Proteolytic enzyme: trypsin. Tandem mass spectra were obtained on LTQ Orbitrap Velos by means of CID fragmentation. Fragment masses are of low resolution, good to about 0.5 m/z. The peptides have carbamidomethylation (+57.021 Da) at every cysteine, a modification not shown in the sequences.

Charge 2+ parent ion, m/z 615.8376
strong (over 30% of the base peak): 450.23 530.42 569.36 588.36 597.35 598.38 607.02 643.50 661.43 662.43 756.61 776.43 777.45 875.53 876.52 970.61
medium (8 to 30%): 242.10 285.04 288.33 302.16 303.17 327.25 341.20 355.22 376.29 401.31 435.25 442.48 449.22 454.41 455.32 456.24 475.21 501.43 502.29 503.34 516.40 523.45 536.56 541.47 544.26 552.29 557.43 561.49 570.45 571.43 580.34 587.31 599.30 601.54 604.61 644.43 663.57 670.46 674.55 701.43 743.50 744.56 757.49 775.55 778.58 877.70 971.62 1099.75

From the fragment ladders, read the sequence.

With m/z 615.8376 and charge 2+, the precursor has a neutral mass of 1229.661 Da.

y ladder as read from the C-terminus, with water plus a proton (19.018) as the base:
y2 288.33: +269.31 = a mass that would fit L/I + R
y3 401.31: +112.98 = L/I
y4 530.42: +129.11 = E
y5 643.50: +113.08 = L/I
y6 756.61: +113.11 = L/I
y8 970.61: +214.00 = a mass that would fit D + V, or L/I + T
y9 1099.75: +129.14 = E
Delta mass, final y ion to intact peptide (MH+): 130.92 = M

Start at 1.007 (a proton) and follow the b series from the N-terminus:
b? 376.29: +375.28 = an open gap
b? 475.21: +98.92 = V
b? 588.36: +113.15 = L/I
b? 701.43: +113.07 = L/I

b 376.29 plus y 970.61 differs from the neutral mass plus two protons by 115.22 = D

What the steps support is MEDVLLEL(269.31 Da); they leave the rest open. Leu and Ile weigh the same, so both are written L.

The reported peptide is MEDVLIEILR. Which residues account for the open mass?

LR accounts for the 269.31 gap (calc. 269.185).
The peptide's calculated mass is 1229.669 Da.

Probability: 99%
Fragment annotation:
288.33  y2
376.29  b3
401.31  y3
475.21  b4
530.42  y4
588.36  b5
607.02  p-H2O++
643.50  y5
644.43  y5 iso1
701.43  b6
756.61  y6
757.49  y6 iso1
970.61  y8
971.62  y8 iso1
1099.75  y9